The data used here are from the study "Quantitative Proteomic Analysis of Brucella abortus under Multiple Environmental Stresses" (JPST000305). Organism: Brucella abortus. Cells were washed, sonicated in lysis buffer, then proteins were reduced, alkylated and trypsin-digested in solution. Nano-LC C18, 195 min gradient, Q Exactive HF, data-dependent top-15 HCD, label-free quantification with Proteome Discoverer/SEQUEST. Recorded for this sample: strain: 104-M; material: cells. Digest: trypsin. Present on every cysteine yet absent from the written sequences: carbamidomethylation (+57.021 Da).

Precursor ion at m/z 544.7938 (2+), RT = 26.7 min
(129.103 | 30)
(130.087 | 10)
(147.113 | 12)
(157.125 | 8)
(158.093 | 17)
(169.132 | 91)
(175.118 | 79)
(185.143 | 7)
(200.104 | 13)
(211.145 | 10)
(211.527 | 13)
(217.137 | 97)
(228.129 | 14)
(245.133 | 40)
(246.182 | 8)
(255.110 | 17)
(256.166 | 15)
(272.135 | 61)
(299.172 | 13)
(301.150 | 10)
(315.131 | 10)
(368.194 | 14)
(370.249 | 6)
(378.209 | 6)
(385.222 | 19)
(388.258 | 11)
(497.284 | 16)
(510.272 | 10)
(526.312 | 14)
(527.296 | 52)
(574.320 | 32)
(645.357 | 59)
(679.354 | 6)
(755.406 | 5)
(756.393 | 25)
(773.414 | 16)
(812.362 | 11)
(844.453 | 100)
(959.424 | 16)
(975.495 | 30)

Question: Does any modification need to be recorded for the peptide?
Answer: No.

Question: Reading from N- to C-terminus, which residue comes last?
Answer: Lysine, symbol K.

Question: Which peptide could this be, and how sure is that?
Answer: IMAQAGEQLK
Confidence: 99%
Close rivals: n/a

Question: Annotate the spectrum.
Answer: y1-H2O = 129.103, y1-NH3 = 130.087, y1 = 147.113, int. AQ = 200.104, a2 = 217.137, b2 = 245.133, int. GEQ = 315.131, y7-H2O++ = 378.209, y3 = 388.258, y5 = 574.320, y6 = 645.357, y7-H2O = 755.406, y7-NH3 = 756.393, y7 = 773.414, b8-NH3 = 812.362, y8 = 844.453, y9 = 975.495

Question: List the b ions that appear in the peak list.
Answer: b2.